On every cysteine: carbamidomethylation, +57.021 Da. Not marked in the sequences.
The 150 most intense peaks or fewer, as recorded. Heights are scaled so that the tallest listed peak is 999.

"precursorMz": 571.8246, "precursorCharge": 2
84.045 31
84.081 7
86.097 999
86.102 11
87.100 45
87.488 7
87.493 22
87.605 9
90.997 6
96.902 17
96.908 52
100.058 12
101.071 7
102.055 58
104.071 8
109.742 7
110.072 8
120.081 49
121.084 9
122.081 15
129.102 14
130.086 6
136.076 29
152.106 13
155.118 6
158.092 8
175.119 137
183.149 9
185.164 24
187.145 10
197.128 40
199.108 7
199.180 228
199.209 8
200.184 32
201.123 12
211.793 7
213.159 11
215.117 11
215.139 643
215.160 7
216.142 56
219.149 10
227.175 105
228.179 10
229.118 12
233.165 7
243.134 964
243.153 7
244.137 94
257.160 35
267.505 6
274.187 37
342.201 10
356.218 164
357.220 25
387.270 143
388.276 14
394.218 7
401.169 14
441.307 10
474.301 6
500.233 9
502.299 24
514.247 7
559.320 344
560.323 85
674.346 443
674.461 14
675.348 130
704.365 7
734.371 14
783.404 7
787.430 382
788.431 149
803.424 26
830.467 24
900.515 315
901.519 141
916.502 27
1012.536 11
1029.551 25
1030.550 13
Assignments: 175.12 -> y1, 274.19 -> y2, 387.27 -> y3, 502.30 -> y4, 559.32 -> y5, 674.35 -> y6, 787.43 -> y7, 394.22 -> y7 2+, 900.52 -> y8, 1029.55 -> y9, 243.13 -> b2, 356.22 -> b3, 158.09 -> y1-NH3, 257.16 -> y2-NH3, 1012.54 -> y9-NH3, 215.14 -> a2, 185.16 -> IV-CO internal, 199.18 -> IL-CO internal, 201.12 -> LD-CO internal, 213.16 -> IV internal, 227.18 -> IL internal, 229.12 -> LD internal, 342.20 -> ILD internal, 401.17 -> LDGD internal, 84.05 -> imm. E-H2O, 86.10 -> imm. L/I, 102.06 -> imm. E, 87.10 -> imm. L/I 13C, 200.18 -> IL-CO internal 13C, 216.14 -> a2 13C, 228.18 -> IL internal 13C, 244.14 -> b2 13C, 357.22 -> b3 13C, 388.28 -> y3 13C, 560.32 -> y5 13C, 675.35 -> y6 13C, 788.43 -> y7 13C, 901.52 -> y8 13C, 1030.55 -> y9 13C
ID: LEILDGDIVR (high)
PTMs: none
Elemental formula: C50H87N13O17
Explained intensity: 91%
Precursor neutral mass: 1141.635 Da

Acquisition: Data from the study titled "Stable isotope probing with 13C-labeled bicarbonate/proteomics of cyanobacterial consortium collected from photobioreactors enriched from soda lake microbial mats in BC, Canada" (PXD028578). The sample: organism: cyanobacterial consortium (Candidatus Phormidium alkaliphilum with heterotrophic bacteria); material: cell pellet; treatment: 13C-bicarbonate (2% 13C); setting: stirred photobioreactor, 16:8 h light:dark. Enzyme: trypsin. How were the spectra acquired? On Q Exactive, using HCD.